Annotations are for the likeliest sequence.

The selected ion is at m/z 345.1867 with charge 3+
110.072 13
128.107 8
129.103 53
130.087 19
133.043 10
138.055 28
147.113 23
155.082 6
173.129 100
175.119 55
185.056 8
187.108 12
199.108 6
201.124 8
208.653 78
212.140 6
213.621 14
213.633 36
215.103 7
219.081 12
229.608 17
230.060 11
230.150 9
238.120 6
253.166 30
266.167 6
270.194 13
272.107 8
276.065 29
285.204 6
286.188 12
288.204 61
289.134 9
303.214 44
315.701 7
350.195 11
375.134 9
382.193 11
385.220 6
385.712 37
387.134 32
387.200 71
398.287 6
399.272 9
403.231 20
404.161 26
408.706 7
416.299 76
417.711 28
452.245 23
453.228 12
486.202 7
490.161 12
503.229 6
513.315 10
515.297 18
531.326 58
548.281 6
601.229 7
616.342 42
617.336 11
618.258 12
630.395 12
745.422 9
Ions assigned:
- y1 +K, 147.113
- y3 +RL, 416.299
- y3(2+), 208.653
- y4 +D, 531.326
- y4(2+), 266.167
- y5 +V, 630.395
- y5(2+), 315.701
- y6 +D, 745.422
- b2 +C[Carbamidomethyl]K, 289.134
- b3 +D, 404.161
- b4 +V, 503.229
- b5 +D, 618.258
- y1-18, 129.103
- y1-17, 130.087
- y3-18, 398.287
- y3-17, 399.272
- y4-18, 513.315
- b2-17, 272.107
- b3-17, 387.134
- b4-17, 486.202
- b5-17, 601.229
- a1, 133.043
- internal DRL, 385.220
Likeliest peptide: C[Carbamidomethyl]KDVDRLK - 55% / C[Carbamidomethyl]KDVDLRK - 40%
Two adjacent residues could be the other way round.
Precursor neutral mass: 1032.538 Da

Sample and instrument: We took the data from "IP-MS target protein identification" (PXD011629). Sample details: material: SDS-PAGE gel band of immunoprecipitate; treatment: immunoprecipitation with monoclonal antibody; extract: antibody pull-down, in-gel digest. Protein cleavage by trypsin. Fragmented using HCD.